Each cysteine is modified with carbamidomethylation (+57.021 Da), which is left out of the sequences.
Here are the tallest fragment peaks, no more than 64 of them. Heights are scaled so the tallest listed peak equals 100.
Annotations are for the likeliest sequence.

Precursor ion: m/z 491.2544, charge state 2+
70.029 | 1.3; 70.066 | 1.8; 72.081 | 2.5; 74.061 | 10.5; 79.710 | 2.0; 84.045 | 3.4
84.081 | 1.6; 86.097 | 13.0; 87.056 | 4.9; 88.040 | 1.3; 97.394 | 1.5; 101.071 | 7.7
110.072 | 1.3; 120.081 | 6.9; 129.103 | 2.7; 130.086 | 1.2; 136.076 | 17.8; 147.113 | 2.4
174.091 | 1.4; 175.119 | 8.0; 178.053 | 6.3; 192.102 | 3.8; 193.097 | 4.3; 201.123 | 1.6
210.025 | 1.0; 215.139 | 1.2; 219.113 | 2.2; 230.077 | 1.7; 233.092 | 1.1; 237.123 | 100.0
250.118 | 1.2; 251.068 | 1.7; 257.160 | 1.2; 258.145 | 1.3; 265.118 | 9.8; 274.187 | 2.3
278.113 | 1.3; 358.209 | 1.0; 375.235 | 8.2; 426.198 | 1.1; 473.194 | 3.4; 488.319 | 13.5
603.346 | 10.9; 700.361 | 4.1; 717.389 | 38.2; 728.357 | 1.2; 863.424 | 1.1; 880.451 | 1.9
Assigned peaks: imm(V) (72.081) | a1 (74.061) | imm(L/I) (86.097) | imm(N) (87.056) | imm(D) (88.040) | imm(Y) (136.076) | y1 (175.119) | internal TV (201.123) | internal LT (215.139) | internal ND (230.077) | a2 (237.123) | internal YN-CO (250.118) | y2-NH3 (257.160) | b2 (265.118) | y2 (274.187) | internal YN (278.113) | y3-NH3 (358.209) | y3 (375.235) | y4 (488.319) | y5 (603.346) | y6-NH3 (700.361) | y6 (717.389) | y7-NH3 (863.424) | y7 (880.451)
Top candidate: TYNDLTVR
P(correct): 99%
PTMs: none
Calculated mass: 980.4927 Da
Error: +1.6 ppm
Matched intensity: 80%
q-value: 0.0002

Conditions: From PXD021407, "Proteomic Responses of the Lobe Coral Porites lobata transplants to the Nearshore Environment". The biological source of the sample is Porites lobata. Reciprocal transplant experiment with lobe coral colonies from a polluted nearshore site and a less polluted offshore site, testing whether the populations are locally adapted. Fragments of three colonies per population were back- or cross-transplanted for 30 days (4 origin-by-site treatments) and the coral host proteome was compared. Sample conditions: material: coral fragment; extract: host S9 post-mitochondrial protein fraction, tryptic digest. The enzyme used for digestion was trypsin. For these measurements the instrument was Q Exactive and fragmentation was done by HCD.